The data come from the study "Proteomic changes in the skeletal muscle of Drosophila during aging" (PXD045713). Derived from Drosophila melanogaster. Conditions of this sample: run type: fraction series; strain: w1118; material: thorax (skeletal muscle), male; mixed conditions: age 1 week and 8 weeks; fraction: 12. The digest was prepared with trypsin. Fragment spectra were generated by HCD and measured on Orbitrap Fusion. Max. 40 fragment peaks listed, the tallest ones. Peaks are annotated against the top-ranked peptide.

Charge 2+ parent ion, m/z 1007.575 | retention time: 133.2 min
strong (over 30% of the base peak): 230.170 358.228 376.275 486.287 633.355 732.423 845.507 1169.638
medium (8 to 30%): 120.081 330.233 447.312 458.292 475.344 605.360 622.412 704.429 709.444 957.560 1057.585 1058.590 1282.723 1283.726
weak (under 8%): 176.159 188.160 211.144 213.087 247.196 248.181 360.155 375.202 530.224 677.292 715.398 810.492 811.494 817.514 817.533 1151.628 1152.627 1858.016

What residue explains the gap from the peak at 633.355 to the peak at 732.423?
Gap 99.068: valine (V), residue mass 99.068.

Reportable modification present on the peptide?
Yes - a TMT 6/10/11-plex tag on the N-terminus and a TMT 6/10/11-plex tag on K13.

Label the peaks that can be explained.
b4 = 732.423; cleaved tag = 230.170; b3 = 633.355; y1 = 376.275; b5 = 845.507; y8 = 1169.638; b2 = 486.287; b1 = 358.228; a4 = 704.429; a3 = 605.360; y2 = 475.344; y6 = 957.560; a1 = 330.233; y4 = 709.444; y3 = 622.412; y9 isotope = 1283.726; y9 = 1282.723; a2 = 458.292; b7 isotope = 1058.590; Imm-F = 120.081; b7 = 1057.585; internal PD = 213.087; b4-NH3 = 715.398; a5 = 817.514; y5 = 810.492; internal QFV = 375.202; internal PDF = 360.155; y8-H2O isotope = 1152.627; y8-H2O = 1151.628; internal IP = 211.144

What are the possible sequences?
{"(tmt)-QQFVIPDFTSFVK(tmt)": "secure, 99%"}

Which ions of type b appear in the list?
b1, b2, b3, b4, b5 and b7.

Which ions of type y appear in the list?
y1, y2, y3, y4, y5, y6, y8 and y9.

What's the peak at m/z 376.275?
The identity of the m/z 376.275 peak is y1: the last residue (K), charge 1+.